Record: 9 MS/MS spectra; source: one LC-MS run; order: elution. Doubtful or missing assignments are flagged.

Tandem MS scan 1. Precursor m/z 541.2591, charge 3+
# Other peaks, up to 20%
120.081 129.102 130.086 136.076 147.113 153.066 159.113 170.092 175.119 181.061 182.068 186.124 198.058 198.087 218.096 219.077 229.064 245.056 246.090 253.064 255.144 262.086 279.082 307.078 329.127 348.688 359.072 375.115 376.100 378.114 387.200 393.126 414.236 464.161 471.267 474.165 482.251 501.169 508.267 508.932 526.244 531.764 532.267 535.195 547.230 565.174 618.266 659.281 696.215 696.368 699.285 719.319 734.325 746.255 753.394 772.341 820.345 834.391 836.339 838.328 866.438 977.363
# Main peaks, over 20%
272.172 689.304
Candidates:
- GKPGDM(+15.99)GPP(+15.99)GPQGPP(+15.99)GK 25%
- GKP(+15.99)GDMGPP(+15.99)GPQGPP(+15.99)GK 10%
Localization is not certain.
Peak annotations (top candidate):
147.113 y_1
414.236 y_4
696.368 y_7
348.688 y_7²⁺
753.394 y_8
866.438 y_9
482.251 y_10²⁺
186.124 b_2
659.281 b_7
129.102 y_1-H2O
130.086 y_1-NH3

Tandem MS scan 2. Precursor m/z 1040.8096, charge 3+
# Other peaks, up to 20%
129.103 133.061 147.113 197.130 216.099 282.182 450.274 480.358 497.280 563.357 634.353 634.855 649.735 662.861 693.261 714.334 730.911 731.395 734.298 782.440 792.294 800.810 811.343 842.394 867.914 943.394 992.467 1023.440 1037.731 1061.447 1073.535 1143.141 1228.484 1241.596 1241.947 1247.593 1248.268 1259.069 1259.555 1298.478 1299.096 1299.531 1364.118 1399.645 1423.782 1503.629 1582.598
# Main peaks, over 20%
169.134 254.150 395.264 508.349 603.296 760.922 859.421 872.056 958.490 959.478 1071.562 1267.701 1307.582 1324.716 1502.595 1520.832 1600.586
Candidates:
- SQS(+79.97)SERGNDQESSQPVGPVIVQQPTEEK 50%
- SQSS(+79.97)ERGNDQESSQPVGPVIVQQPTEEK 35%
Localization is not certain.
From protein: P antigen family member 5 (PAGE5, Q96GU1)
Residues: 28-55
Peak annotations (top candidate):
147.113 y_1
603.296 y_5
859.421 y_7
958.490 y_8
1071.562 y_9
1267.701 y_11
634.353 y_11²⁺
1324.716 y_12
662.861 y_12²⁺
1423.782 y_13
1520.832 y_14
760.922 y_14²⁺
216.099 b_2
1298.478 b_11
649.735 b_11²⁺
693.261 b_12²⁺
1600.586 b_14
800.810 b_14²⁺
1259.555 b_23²⁺
129.103 y_1-H2O
714.334 y_6-NH3
842.394 y_7-NH3
943.394 b_9-H3PO4
1502.595 b_14-H3PO4
1582.598 b_14-H2O
792.294 b_14-NH3²⁺
1299.096 b_24-H2O²⁺
169.134 internal PV-CO
197.130 internal PV
254.150 internal PVG
450.274 internal PVGPV
563.357 internal PVGPVI
634.855 y_11²⁺ 13C

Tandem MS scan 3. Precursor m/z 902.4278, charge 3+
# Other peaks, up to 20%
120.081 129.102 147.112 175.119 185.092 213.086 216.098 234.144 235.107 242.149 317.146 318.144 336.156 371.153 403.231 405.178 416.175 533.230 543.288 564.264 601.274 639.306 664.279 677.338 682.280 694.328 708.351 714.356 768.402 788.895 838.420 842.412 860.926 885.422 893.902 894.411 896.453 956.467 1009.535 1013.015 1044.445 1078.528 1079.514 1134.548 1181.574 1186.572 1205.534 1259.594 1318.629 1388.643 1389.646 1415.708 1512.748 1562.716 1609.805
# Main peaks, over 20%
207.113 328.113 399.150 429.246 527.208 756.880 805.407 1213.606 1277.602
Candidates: unassigned

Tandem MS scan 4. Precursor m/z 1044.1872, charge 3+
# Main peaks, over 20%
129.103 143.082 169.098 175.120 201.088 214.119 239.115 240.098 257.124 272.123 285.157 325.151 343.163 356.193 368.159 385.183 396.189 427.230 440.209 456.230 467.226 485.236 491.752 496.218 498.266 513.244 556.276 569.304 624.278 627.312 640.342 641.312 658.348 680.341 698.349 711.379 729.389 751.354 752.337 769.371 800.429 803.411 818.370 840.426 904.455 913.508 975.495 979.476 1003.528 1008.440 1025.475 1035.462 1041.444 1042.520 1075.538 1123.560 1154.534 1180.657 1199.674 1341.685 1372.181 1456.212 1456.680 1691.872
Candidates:
- QQQQFTEVADHIQLDASIPVTFTKDN(+0.98)R 35%
- EAGARGEPSGIEPSGLEEPPGPFVPEAARAR 15%
Peak annotations (top candidate):
175.120 y_1
257.124 b_2
385.183 b_3
513.244 b_4
1075.538 b_19²⁺
239.115 b_2-H2O
240.098 b_2-NH3
368.159 b_3-NH3
496.218 b_4-NH3

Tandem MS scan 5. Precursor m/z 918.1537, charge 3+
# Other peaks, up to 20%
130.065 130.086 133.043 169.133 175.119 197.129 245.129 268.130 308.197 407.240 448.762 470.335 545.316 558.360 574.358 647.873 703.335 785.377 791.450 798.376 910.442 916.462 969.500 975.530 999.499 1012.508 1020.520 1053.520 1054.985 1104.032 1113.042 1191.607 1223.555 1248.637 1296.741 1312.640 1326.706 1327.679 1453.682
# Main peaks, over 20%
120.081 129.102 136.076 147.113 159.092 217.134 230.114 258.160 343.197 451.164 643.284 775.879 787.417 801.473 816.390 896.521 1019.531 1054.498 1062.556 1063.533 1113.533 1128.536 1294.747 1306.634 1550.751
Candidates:
- LPPYSAGDGAELSTPGGKLPRLDSVVR 20%
- KLKAASEAPEEEVSLPWVHLAYQR as its M+1 isotope 15%
The fragments do not clearly separate these candidates.
Peak annotations (top candidate):
175.119 y_1
791.450 y_15²⁺
1062.556 y_21²⁺
308.197 b_3
136.076 Y immonium

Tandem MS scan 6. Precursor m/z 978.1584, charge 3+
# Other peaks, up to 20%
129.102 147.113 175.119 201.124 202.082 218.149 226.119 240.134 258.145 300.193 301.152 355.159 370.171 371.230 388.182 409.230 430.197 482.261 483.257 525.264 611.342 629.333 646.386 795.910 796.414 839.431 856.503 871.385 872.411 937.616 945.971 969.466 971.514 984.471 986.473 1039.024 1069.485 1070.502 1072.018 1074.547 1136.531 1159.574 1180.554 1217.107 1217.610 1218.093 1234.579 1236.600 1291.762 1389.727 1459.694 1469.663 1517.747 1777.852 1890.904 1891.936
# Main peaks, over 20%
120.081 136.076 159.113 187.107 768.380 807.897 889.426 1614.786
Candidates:
- LPDTALPTLQNGAAVTDLAWDPFDPHR as its M+1 isotope 45%
- LPDTALPTLQN(+0.98)GAAVTDLAWDPFDPHR 45%
From protein: Coronin-7 (CORO7, P57737)
Residues: 533-559
Peak annotations (top candidate):
175.119 y_1
409.230 y_3
768.380 y_6
1069.485 y_8
1217.610 y_22²⁺
611.342 b_6
120.081 F immonium

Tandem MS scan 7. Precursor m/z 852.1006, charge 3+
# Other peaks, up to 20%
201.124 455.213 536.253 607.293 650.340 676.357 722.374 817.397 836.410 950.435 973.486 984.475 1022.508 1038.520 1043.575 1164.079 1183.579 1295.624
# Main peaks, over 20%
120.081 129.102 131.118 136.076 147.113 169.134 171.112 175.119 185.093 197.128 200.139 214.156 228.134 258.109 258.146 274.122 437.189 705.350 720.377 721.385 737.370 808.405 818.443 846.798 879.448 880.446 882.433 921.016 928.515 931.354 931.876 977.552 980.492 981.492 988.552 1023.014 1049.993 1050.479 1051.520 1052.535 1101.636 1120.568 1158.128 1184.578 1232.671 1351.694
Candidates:
- NLSPVVSNELLEQAFSQFGPVEK and a sodium ion in place of a proton (+21.982 Da), position not fixed by the fragments 40%
- KPRETDVRQFQAQAFTEAFER 5%
The fragments do not clearly separate these candidates.
Peak annotations (top candidate):
147.113 y_1
676.357 y_6
1038.520 y_9
1022.508 y_18²⁺
1120.568 y_20²⁺
1164.079 y_21²⁺
228.134 b_2
129.102 y_1-H2O
258.146 y_2-H2O
200.139 a_2
120.081 F immonium
1023.014 y_18²⁺ 13C

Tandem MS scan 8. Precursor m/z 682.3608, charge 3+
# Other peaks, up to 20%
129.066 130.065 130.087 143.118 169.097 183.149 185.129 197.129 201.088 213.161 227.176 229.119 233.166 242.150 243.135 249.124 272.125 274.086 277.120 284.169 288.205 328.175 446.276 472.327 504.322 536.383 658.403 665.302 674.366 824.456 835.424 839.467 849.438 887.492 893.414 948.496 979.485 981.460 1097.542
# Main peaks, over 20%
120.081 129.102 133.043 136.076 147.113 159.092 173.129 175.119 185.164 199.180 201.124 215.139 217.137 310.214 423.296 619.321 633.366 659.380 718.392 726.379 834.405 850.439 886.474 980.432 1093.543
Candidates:
- LQN(+0.98)GLQALLISDLSNMEGK 85%
Chemical formula: C87H149N23O31S
Mass error: +4.6 ppm
Intensity explained: 16%
Cleavages seen: 7 of 18
From protein: Nardilysin (NRDC, O43847)
Residues: 118-136
Peak annotations:
147.113 y_1
665.302 y_6
893.414 y_8
980.432 y_9
242.150 b_2
726.379 b_7
839.467 b_8
129.102 y_1-H2O
130.087 y_1-NH3

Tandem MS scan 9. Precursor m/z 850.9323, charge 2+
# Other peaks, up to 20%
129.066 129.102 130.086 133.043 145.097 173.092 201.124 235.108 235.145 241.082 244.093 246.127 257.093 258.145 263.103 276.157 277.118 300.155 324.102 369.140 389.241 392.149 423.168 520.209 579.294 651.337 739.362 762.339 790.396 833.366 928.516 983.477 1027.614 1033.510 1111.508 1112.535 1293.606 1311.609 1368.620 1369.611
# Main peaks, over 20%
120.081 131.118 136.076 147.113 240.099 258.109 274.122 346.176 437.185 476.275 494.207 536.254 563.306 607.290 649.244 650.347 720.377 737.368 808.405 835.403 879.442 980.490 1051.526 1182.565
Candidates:
- KM(+15.99)EEVTETFLSLEK as its M+1 isotope 75%
Peak annotations:
147.113 y_1
276.157 y_2
389.241 y_3
476.275 y_4
1111.508 b_9
1311.609 b_11
129.102 y_1-H2O
130.086 y_1-NH3
258.145 y_2-H2O
1293.606 b_11-H2O
120.081 F immonium

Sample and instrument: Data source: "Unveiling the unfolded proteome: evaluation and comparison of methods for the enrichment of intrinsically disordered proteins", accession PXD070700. Sampled organism(s): Homo sapiens. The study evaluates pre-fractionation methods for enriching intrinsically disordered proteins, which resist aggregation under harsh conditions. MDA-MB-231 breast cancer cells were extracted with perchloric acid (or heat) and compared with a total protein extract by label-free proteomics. Sample conditions: strain: MDA-MB-231; material: cells; health: breast adenocarcinoma; medium: DMEM with 10% fetal bovine serum. Protease: trypsin. The fragmentation method was HCD, and the measurements were made on Orbitrap Exploris 240.